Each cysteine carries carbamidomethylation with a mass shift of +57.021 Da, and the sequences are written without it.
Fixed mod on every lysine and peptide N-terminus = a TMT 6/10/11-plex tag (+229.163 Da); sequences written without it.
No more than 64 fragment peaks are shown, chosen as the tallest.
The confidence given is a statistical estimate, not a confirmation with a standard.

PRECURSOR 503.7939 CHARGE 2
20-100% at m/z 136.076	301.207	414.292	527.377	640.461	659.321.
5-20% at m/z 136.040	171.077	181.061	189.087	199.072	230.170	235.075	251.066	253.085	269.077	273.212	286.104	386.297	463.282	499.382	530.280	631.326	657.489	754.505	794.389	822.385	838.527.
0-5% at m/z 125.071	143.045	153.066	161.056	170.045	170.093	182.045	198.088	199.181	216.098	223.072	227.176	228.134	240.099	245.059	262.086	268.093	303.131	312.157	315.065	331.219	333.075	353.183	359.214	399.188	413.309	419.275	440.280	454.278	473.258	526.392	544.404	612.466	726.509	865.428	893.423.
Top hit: AIILNM[+15.9949]S
Estimated probability: 0.95
Modifications: oxidation on M6 | Molecular formula: C41[13C]4H80N9[15N]O13S | Theoretical neutral mass: 1005.5732 Da | Explained intensity: 63% | Backbone bonds with an ion: 5 of 6 | Protein's organism: Drosophila melanogaster | Precursor neutral mass: 1005.573 Da
Peak identities:
y2-CH4SO 189.087
internal II-CO 199.181
internal II 227.176
internal LN 228.134
intact tag 230.170
y2-H2O 235.075
y2 253.085
internal NM[+15.9949] 262.086
a1 273.212
b1 301.207
y3-CH4SO 303.131
a2 386.297
b2 414.292
a3 499.382
b3 527.377
a4 612.466
b4 640.461
a5 726.509
b5 754.505

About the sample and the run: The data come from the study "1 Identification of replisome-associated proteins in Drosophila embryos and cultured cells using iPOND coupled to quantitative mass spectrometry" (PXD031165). Sample: Drosophila melanogaster. The sample: extract: iPOND streptavidin pull-down of EdU-labelled nascent chromatin; multiplexed conditions: EdU pulse and thymidine chase replicates. Protease for the digest: trypsin. The peptide ions were fragmented by HCD.